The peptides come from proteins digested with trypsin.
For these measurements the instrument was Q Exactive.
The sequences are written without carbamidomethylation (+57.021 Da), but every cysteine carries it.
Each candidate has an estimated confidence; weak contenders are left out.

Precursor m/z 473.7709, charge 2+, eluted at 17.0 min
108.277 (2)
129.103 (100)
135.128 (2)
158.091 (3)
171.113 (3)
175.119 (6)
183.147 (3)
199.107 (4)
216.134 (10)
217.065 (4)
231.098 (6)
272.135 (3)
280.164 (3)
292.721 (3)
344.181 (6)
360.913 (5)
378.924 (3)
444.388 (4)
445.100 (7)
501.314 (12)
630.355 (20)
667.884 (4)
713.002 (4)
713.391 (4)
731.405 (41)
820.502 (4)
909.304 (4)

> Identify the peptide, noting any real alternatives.
SKTELVNR 0.98

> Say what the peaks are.
175.12,y1
501.31,y4
630.36,y5
731.41,y6
216.13,b2
158.09,y1-NH3
272.14,y2-NH3
713.39,y6-H2O
199.11,b2-NH3
344.18,internal-TEL

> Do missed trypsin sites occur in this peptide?
n = 1; after K2.